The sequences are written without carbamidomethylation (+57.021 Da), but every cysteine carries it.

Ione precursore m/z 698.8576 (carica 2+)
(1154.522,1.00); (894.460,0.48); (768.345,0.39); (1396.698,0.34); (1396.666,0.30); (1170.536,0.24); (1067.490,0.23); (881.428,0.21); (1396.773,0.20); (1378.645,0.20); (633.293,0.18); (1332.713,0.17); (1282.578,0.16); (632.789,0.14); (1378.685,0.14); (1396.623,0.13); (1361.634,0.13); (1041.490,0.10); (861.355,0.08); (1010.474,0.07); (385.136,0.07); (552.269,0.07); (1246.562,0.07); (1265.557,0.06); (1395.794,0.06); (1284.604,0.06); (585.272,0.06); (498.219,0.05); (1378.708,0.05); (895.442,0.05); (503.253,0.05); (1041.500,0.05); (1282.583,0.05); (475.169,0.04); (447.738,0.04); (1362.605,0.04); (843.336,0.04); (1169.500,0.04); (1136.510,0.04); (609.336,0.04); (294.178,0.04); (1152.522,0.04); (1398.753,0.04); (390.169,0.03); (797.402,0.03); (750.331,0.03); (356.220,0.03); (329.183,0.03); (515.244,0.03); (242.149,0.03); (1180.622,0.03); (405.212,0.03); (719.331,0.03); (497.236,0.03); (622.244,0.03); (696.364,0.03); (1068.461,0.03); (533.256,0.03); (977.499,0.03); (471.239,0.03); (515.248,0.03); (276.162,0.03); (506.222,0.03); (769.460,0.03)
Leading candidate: IIEM[+15.9949]PTSGYIEK
ID confidence: 99%
Mods: oxidation on M4; Calculated monoisotopic mass: 1395.6956 Da; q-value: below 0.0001; Precursor neutral mass: 1395.701 Da; Stretches of unproven order: G8-K12
Peak identities: 609.34: y5+, 696.36: y6+, 797.40: y7+, 894.46: y8+, 447.74: y8++, 1041.49: y9+, 1170.54: y10+, 356.22: b3+, 503.25: b4+, 977.50: y9-CH4SO+, 1152.52: y10-H2O+
Likely interfering peptide: IQSGEISEEEFK (2+, m/z 698.34): 242.15: b2+, 329.18: b3+, 515.25: b5+, 552.27: y4+, 768.35: y6+, 881.43: y7+, 1010.47: y8+, 1067.49: y9+, 1154.52: y10+, 1282.58: y11+

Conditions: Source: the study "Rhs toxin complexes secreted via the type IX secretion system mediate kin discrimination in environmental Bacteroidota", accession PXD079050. The sample is from Chryseobacterium nematophagum. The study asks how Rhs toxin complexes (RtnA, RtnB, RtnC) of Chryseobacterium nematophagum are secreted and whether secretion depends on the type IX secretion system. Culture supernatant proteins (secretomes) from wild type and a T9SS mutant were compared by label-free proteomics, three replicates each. For digestion, trypsin was used. Spectrometer: timsTOF HT.